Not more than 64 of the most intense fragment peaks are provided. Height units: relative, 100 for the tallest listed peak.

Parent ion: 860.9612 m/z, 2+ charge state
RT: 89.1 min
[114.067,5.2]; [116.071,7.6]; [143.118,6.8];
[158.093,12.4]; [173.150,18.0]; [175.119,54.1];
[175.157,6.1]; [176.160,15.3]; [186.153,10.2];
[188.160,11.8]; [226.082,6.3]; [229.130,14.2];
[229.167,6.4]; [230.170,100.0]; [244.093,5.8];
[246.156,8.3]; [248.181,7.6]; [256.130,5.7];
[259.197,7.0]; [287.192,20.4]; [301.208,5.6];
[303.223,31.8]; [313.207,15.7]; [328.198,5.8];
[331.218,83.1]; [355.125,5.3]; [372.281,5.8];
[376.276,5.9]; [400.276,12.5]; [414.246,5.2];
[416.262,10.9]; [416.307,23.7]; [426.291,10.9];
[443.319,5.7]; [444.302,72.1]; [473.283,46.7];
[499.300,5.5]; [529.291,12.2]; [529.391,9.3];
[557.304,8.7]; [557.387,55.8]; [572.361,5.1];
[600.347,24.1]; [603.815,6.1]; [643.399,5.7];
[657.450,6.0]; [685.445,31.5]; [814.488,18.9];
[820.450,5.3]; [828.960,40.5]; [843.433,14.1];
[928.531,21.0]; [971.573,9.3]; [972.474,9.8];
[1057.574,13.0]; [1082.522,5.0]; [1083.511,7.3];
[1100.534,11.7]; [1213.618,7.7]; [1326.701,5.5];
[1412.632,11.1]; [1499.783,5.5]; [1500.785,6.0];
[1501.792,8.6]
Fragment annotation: y1 at 175.119; y2 at 246.156; y4 at 416.262; b1 at 331.218; b2 at 444.302; b3 at 557.387; b4 at 685.445; b5 at 814.488; b6 at 928.531; b7 at 1057.574; y1-NH3 at 158.093; y2-NH3 at 229.130; y3-NH3 at 328.198; y5-CH4SO at 499.300; y6-CH4SO at 600.347; y8-CH4SO at 843.433; y9-CH4SO at 972.474; y10-CH4SO at 1100.534; y11-CH4SO at 1213.618; y12-CH4SO at 1326.701; b2-H2O at 426.291; a1 at 303.223; a2 at 416.307; a3 at 529.391; a4 at 657.450; precursor-CH4SO 2+ at 828.960; internal EN-H2O at 226.082; internal EN at 244.093; cleaved tag at 230.170
Match: [+229.1629]-TLLQENETM[+15.9949]AVAR
Estimated confidence: 99%
Formula: C69[13C]4H126N19[15N]O25S
Calculated mass: 1719.9028 Da

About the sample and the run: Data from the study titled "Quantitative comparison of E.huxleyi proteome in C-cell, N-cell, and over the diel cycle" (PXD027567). Species of origin: Emiliania huxleyi. Enzymatic digestion was performed using trypsin. The instrument in this experiment was Q Exactive HF; ions were fragmented by HCD.